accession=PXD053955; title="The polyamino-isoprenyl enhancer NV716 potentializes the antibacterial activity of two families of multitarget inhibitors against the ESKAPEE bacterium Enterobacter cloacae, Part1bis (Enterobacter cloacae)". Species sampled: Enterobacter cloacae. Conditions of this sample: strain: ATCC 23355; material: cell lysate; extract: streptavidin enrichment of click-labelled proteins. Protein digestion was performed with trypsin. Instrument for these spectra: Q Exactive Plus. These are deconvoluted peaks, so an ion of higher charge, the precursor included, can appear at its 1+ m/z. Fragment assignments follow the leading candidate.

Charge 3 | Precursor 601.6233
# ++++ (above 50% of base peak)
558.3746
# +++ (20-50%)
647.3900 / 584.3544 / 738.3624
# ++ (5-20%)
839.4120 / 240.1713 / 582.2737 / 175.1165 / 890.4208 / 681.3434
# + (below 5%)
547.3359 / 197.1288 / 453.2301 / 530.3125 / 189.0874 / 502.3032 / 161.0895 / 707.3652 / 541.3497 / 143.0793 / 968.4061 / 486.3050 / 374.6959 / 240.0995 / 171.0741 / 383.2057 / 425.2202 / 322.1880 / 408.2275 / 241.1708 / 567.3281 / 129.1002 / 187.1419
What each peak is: y1 at 175.1165 | b3-H2O at 240.0995
Putative peptide: AGEAAFNVAHNAYPQSR
Chance of being right: 60%